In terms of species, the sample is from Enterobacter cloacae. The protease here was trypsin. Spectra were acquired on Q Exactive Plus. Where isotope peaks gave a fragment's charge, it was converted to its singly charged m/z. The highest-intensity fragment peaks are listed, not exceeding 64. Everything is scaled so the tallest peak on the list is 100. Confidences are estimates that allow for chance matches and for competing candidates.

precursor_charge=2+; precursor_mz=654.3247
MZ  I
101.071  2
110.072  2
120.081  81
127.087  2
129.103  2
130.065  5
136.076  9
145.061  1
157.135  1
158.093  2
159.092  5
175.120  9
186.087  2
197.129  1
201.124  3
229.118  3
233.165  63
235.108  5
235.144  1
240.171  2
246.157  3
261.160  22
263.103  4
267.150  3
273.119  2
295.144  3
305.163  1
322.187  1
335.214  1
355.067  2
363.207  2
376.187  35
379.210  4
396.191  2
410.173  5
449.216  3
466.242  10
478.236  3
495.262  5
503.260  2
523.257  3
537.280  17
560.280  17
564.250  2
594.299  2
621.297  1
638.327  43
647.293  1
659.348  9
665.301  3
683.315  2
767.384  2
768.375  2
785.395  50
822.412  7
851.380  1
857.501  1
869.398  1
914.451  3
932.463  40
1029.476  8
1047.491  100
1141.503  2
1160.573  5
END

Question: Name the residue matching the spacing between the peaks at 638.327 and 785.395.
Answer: A difference of 147.068 is observed; it matches phenylalanine (F), residue mass 147.068.

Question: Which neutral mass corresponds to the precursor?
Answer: 1306.635 Da, where the mass equals 2 times (m/z − 1.00728).

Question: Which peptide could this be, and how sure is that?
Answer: FLDFFTASGFR
Estimated confidence: 0.99

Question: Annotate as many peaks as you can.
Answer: 120.081 (imm. F), 145.061 (internal-SG), 158.093 (y1-NH3), 175.120 (y1), 201.124 (internal-LD-CO), 229.118 (internal-LD), 233.165 (a2), 235.108 (internal-DF-CO), 261.160 (b2), 263.103 (internal-DF), 267.150 (internal-FF-CO), 295.144 (internal-FF), 305.163 (y2-NH3), 322.187 (y2), 376.187 (b3), 379.210 (y3), 396.191 (internal-FFT), 410.173 (internal-DFF), 449.216 (y4-NH3), 466.242 (y4), 495.262 (a4), 523.257 (b4), 537.280 (y5), 621.297 (y6-NH3), 638.327 (y6), 767.384 (y7-H2O), 768.375 (y7-NH3), 785.395 (y7), 914.451 (y8-H2O), 932.463 (y8), 1029.476 (y9-H2O), 1047.491 (y9), 1160.573 (y10)